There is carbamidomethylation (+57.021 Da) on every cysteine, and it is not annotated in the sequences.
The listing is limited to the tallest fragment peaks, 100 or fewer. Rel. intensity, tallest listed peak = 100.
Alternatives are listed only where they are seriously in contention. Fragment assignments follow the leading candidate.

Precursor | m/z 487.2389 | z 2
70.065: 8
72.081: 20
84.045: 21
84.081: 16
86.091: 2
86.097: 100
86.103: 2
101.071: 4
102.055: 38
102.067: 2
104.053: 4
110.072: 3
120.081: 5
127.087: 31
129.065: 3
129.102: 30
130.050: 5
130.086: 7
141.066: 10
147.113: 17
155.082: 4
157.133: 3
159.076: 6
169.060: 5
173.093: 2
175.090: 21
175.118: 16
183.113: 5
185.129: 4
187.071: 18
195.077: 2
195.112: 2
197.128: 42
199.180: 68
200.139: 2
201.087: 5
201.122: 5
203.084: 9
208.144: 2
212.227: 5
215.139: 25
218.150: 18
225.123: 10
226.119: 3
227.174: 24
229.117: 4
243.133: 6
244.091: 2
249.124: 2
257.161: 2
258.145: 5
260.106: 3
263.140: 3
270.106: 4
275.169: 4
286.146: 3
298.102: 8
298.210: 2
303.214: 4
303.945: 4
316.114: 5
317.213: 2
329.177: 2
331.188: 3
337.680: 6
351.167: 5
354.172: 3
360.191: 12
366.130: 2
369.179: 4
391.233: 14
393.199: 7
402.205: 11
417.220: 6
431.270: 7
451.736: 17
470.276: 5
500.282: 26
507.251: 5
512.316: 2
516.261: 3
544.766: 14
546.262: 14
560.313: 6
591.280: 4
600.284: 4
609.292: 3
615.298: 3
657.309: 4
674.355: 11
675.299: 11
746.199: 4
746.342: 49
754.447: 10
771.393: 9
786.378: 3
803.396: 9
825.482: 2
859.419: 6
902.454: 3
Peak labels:
* 147.113 = y1 +K
* 275.169 = y2 +Q
* 500.282 = y4 +PQ
* 615.298 = y5 +D
* 771.393 = y7 +GV
* 902.454 = y8 +M
* 203.084 = b2 +AM
* 260.106 = b3 +G
* 129.102 = y1-H2O
* 130.086 = y1-NH3
* 257.161 = y2-H2O
* 258.145 = y2-NH3
* 175.090 = a2
* 70.065 = Imm-P
* 72.081 = Imm-V
* 84.045 = Imm-Q-NH3
* 84.081 = Imm-K-NH3
* 101.071 = Imm-Q
* 104.053 = Imm-M
Best match: AMGVDPQQK
Reliability: high
Calculated monoisotopic mass: 972.4699 Da
Intensity explained: 21%
Bonds covered: 7 of 8
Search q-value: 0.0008
Source protein: Myozenin-1 (Myoz1, Q9JK37)
Taxon: Mus musculus
Neutral mass: 972.463 Da
Order not fixed by the main ion series: P6-Q7
Probably mixed in: ELEGEVENEQKR (3+, m/z 487.24): y1 175.118, b2 243.133, y2 303.214, y3 431.270, y4 560.313, b6 657.309, y5 674.355, y6 803.396

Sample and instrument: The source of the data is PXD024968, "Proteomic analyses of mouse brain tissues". Sampled organism(s): Mus musculus. Digest: trypsin. Measured on Q Exactive HF (HCD).